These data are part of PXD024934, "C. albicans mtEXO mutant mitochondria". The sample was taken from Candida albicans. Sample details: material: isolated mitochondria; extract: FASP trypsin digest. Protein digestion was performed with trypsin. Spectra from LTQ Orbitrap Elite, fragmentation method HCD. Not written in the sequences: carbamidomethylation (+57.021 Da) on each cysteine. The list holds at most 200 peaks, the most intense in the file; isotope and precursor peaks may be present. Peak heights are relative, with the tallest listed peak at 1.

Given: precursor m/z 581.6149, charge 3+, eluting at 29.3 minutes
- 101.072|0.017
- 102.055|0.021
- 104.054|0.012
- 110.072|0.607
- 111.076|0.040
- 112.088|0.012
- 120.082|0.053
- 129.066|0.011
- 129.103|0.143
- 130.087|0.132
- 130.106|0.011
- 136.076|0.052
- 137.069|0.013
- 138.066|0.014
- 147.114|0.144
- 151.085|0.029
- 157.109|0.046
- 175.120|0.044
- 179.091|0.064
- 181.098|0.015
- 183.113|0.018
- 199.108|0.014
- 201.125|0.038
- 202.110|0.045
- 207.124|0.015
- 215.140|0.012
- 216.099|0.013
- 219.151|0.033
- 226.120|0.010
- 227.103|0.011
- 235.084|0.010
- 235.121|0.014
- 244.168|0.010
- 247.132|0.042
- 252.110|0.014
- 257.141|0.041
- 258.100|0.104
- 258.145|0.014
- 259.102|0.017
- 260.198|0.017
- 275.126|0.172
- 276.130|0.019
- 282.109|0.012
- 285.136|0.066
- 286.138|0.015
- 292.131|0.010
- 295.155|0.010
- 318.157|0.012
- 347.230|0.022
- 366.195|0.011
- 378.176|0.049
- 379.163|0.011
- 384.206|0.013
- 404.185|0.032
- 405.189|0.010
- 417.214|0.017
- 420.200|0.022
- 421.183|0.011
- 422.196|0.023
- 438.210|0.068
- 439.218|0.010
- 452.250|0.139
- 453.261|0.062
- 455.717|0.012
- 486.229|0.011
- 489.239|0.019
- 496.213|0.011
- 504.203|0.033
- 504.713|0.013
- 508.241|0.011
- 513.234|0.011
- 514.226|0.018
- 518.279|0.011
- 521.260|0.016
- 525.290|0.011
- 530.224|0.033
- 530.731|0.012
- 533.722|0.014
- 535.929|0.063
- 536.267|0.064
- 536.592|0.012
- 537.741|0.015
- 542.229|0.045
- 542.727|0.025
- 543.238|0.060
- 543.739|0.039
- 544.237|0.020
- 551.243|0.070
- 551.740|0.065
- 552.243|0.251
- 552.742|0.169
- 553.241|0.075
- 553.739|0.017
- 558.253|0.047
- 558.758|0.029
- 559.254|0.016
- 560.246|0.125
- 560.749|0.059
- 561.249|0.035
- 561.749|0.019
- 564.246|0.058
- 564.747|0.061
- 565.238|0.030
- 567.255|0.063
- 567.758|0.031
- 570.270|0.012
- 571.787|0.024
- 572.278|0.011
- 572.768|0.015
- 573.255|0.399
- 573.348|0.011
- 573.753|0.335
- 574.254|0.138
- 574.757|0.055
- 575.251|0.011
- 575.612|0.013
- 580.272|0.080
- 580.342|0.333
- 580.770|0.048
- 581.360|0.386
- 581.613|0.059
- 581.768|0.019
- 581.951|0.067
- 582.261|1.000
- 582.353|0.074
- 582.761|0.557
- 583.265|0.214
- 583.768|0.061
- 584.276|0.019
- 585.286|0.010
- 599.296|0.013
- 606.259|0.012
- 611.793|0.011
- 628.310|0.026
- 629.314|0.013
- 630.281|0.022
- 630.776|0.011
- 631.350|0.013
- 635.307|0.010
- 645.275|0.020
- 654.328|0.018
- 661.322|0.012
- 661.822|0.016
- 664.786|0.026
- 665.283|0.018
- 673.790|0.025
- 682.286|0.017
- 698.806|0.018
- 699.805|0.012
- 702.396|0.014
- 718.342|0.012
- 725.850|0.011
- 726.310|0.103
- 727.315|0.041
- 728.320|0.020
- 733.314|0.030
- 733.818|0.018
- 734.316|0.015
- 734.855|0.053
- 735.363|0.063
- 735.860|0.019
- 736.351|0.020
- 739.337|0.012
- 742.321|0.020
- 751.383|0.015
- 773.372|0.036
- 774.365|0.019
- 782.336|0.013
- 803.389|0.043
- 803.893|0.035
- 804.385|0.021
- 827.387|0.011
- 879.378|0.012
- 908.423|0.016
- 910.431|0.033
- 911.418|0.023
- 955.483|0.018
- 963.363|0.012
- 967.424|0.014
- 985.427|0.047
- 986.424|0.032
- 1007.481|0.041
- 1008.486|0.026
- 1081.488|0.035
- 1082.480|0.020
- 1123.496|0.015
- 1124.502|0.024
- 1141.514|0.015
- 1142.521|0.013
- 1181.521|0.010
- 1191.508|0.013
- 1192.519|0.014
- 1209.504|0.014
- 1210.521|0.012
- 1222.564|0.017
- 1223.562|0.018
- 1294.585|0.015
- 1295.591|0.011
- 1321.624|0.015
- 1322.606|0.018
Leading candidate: HHFVNTPHSTSESIK with a sodium ion in place of a proton (+21.982 Da) (unlocalised) 90%
Source protein: Glycine cleavage system P protein (GCV2, A0A1D8PE97)
Residues: 766-780
Ions assigned:
- imm(H), 110.072
- imm(H) isotope, 111.076
- imm(F), 120.082
- y1-18, 129.103
- y1-17, 130.087
- y1-18 isotope, 130.106
- b2^2+, 138.066
- y1, 147.114
- a2, 247.132
- y2, 260.198
- b2, 275.126
- b2 isotope, 276.130
- b5^2+, 318.157
- y3, 347.230
- y7-18^2+, 378.176
- HFV internal, 384.206
- b3-18, 404.185
- b3-18 isotope, 405.189
- b7^2+, 417.214
- b3, 422.196
- y8^2+, 455.717
- b4, 521.260
- y14^3+, 535.929
- y14^3+ isotope, 536.267
- precursor-18^3+, 575.612
- precursor^3+, 581.613
- precursor^3+ isotope, 581.951
- y5, 585.286
- y11^2+, 611.793
- b5, 635.307
- y12^2+, 661.322
- y12^2+ isotope, 661.822
- b12^2+, 698.806
- b6-18, 718.342
- y13-18^2+, 725.850
- b13-18^2+, 733.314
- b13-18^2+ isotope, 733.818
- b13-18^2+ 2nd isotope, 734.316
- y13^2+, 734.855
- y13^2+ isotope, 735.363
- y13^2+ 2nd isotope, 735.860
- b6, 736.351
- b13^2+, 742.321
- y7, 773.372
- y14^2+, 803.389
- y14^2+ isotope, 803.893
- y8, 910.431
- y9, 1007.481
- y9 isotope, 1008.486
- b10-17, 1141.514
- b10-17 isotope, 1142.521
- y11, 1222.564
- y11 isotope, 1223.562
- y12, 1321.624